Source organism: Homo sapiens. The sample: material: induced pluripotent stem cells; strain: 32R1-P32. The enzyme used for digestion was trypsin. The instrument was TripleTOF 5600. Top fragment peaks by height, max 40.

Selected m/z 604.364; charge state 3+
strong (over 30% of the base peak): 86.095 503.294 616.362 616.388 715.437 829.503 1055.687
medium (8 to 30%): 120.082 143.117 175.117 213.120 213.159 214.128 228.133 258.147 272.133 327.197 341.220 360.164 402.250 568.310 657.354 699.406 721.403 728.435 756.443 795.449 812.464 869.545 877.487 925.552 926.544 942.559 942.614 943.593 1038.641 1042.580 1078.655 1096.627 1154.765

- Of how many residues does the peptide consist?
  17 residues.

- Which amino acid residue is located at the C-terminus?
  Arginine (R).

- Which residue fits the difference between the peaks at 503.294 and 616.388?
  A difference of 113.094 is observed; it matches leucine or isoleucine (L/I), residue mass 113.084.

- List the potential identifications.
  GLSGLTQVLLNVLTLNR
ID confidence: 99%

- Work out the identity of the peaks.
  y1 175.117, y3 402.250, y4 503.294, y5 616.388, y6 715.437, y7 829.503, y8 942.559, b3 258.147, b7 657.354, b11 1096.627, y2-NH3 272.133, y7-NH3 812.464, y8-NH3 925.552, y9-NH3 1038.641, a2 143.117, internal VL 213.159, internal QV 228.133, internal QVL 341.220, immonium L/I 86.095

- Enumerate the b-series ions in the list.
  b3, b7 and b11.